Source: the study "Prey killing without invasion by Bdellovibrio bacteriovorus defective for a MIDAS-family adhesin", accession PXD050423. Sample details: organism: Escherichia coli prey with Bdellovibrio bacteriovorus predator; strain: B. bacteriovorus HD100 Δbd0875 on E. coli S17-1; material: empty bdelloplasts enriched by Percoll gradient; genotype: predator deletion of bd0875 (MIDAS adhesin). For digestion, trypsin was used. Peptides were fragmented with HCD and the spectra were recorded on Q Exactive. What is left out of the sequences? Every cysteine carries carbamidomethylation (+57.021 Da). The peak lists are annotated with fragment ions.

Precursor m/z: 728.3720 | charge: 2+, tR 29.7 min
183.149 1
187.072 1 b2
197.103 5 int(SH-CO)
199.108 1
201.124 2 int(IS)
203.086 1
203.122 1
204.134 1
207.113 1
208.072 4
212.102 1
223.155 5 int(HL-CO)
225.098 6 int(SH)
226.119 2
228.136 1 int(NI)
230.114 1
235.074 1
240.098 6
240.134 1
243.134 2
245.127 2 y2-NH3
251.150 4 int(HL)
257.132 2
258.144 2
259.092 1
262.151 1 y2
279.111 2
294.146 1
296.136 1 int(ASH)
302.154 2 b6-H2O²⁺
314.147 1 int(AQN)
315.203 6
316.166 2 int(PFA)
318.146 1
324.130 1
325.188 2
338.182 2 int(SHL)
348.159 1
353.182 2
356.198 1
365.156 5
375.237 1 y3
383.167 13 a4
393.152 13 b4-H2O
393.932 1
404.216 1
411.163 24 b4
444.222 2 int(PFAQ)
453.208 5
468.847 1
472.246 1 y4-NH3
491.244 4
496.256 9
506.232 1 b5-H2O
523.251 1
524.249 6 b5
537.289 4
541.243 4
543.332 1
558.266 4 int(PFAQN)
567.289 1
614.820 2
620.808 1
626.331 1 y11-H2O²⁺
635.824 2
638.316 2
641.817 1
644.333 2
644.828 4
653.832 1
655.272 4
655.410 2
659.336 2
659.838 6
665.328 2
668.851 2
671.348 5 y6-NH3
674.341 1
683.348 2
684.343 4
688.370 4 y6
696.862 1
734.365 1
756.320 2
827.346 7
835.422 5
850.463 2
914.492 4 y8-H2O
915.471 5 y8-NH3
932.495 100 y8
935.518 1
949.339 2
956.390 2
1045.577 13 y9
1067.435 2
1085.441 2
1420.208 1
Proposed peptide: DASHLPFAQNISR (99%)
PTMs: none
Formula: C63H98N20O20
Matched intensity: 60%
Cleavages seen: 6 of 12